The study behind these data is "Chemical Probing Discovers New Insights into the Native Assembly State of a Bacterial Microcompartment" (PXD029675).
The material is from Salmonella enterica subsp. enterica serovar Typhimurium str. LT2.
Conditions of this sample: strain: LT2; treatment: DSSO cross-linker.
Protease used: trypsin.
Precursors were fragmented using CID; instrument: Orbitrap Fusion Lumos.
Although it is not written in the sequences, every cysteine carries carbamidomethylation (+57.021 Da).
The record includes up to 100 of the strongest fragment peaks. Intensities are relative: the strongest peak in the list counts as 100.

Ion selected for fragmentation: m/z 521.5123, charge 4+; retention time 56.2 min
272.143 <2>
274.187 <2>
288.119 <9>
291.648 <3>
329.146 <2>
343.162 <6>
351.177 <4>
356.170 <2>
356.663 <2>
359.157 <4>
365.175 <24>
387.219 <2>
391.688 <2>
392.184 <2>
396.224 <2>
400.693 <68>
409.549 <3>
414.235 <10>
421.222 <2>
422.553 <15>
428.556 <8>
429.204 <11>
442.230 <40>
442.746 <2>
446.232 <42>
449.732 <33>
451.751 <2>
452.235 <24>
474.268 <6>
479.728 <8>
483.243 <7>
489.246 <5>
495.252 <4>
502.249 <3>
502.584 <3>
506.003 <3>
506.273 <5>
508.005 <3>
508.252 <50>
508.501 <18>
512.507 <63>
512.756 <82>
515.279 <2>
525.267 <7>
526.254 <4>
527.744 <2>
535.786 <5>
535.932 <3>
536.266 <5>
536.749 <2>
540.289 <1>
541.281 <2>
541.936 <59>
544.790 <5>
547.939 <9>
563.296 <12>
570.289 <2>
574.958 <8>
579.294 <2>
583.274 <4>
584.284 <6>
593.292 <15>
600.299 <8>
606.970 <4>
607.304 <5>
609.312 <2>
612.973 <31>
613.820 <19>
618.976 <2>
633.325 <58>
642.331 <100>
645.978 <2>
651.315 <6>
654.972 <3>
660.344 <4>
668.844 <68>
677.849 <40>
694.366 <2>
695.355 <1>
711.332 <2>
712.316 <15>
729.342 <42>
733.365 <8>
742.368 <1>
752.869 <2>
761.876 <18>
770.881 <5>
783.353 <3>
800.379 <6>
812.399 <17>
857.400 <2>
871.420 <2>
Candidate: LDNVTGEAGTNIGGMLEHVR (0.99)
Calculated monoisotopic mass: 2082.0164 Da
Mass error: +1.8 ppm
Backbone bonds with an ion: 14 of 19
Neutral mass: 2082.020 Da
Order taken from the database: L1-D2, G14-L16, E17-H18, V19-R20
Ions assigned: 274.19 y2, 540.29 y4, 421.22 y7²⁺, 449.73 y8²⁺, 506.27 y9²⁺, 563.30 y10²⁺, 613.82 y11²⁺, 409.55 y11³⁺, 642.33 y12²⁺, 428.56 y12³⁺, 677.85 y13²⁺, 452.24 y13³⁺, 742.37 y14²⁺, 495.25 y14³⁺, 770.88 y15²⁺, 547.94 y16³⁺, 618.98 y18³⁺, 343.16 b3, 442.23 b4, 600.30 b6, 729.34 b7, 800.38 b8, 857.40 b9, 633.33 y12-H2O²⁺, 668.84 y13-H2O²⁺, 733.37 y14-H2O²⁺, 761.88 y15-H2O²⁺, 812.40 y16-H2O²⁺, 525.27 b5-H2O, 526.25 b5-NH3, 583.27 b6-NH3, 711.33 b7-H2O, 712.32 b7-NH3, 783.35 b8-NH3, 414.24 a4, 288.12 internal TGE, 329.15 internal DNV, 359.16 internal TGEA